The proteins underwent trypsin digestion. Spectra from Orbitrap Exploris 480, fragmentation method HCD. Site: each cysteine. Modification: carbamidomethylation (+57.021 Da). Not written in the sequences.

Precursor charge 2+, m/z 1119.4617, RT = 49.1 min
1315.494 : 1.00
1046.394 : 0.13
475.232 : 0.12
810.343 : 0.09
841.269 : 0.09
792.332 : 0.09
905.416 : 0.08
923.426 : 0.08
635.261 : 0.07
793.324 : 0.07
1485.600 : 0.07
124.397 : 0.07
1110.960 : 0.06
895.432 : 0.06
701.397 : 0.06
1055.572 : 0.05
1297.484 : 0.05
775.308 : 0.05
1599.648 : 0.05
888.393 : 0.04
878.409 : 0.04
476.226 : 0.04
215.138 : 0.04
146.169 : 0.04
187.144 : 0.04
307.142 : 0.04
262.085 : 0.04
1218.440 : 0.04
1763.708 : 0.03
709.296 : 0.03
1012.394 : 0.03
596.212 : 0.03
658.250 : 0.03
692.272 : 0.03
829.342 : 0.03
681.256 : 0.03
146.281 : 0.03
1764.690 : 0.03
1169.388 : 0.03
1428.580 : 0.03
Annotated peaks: {"y_2 +CK": 307.142, "y_4 +PA": 475.232, "y_5 +C": 635.261, "y_7 +GH": 829.342, "y_9 +GC": 1046.394, "y_11 +GD": 1218.440, "y_12 +P": 1315.494, "y_12++": 658.250, "y_13 +I": 1428.580, "y_14 +G": 1485.600, "y_15 +N": 1599.648, "y_18++ +TCY": 1012.394, "b_2 +TL": 215.138, "b_7": 810.343, "b_8 +I": 923.426, "y_12-H2O": 1297.484, "b_7-H2O": 792.332, "b_7-NH3": 793.324, "b_8-H2O": 905.416, "a_2": 187.144, "a_8": 895.432, "internal TC": 262.085}
Assignment: TLTCYNGIPGDGCGHCPACK [very high, 99%]
Precursor error: -1.5 ppm; Cleavages seen: 11 of 19; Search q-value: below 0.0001; Source protein: 7-cyano-7-deazaguanine synthase (queC, A0A6N2XHJ8); Protein positions: 185-204; Taxon: Bacteroides intestinalis; Residues whose order the peaks leave open: T1-L2, T3-Y5, G10-D11, G12-C13, G14-H15, P17-A18, C19-K20